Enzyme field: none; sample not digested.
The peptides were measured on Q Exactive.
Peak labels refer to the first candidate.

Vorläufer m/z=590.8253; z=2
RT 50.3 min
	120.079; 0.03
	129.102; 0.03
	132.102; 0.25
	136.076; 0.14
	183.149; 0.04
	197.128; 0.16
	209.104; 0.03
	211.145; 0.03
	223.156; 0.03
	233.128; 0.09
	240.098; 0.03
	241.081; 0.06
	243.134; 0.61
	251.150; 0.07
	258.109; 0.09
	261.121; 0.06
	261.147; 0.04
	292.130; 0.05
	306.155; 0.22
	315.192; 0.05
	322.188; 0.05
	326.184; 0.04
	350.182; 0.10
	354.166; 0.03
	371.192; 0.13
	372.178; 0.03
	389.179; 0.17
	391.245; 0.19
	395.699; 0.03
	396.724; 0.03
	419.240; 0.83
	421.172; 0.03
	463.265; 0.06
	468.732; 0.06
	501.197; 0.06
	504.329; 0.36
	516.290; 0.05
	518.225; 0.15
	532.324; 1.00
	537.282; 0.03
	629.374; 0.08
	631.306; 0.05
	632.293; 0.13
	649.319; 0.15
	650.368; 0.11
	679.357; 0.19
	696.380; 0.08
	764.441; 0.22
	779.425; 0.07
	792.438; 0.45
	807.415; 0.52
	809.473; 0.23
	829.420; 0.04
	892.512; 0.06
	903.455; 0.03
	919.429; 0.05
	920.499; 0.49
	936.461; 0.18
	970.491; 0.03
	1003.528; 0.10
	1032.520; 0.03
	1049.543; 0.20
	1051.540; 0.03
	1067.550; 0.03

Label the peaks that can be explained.
y(1) (132.102); y(2) (261.147); y(5) (649.319); y(8) (970.491); y(9) (1067.550); b(2) (211.145); b(4) (419.240); b(5) (532.324); b(6) (629.374); b(6)++ (315.192); b(7) (792.438); b(7)++ (396.724); b(8) (920.499); b(9) (1049.543); y(2)-H2O (243.134); y(3)-H2O (371.192); y(3)-NH3 (372.178); y(5)-H2O (631.306); y(5)-NH3 (632.293); b(9)-NH3 (1032.520); a(2) (183.149); a(4) (391.245); a(5) (504.329); a(7) (764.441); internal-AH (209.104); internal-HI-CO (223.156); internal-PY-CO (233.128); internal-QE-H2O (240.098); internal-HI (251.150); internal-QE (258.109); internal-PY (261.121); internal-YQ (292.130); internal-PAH (306.155); internal-AHI (322.188); internal-PYQ (389.179); internal-YQE (421.172); internal-PAHIP (516.290); internal-PYQE (518.225); internal-PAHIPY (679.357); immonium Y (136.076)

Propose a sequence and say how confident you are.
LPAHIPYQEL
Confidence: 99%

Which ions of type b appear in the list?
b2, b4, b5, b6, b7, b8 and b9.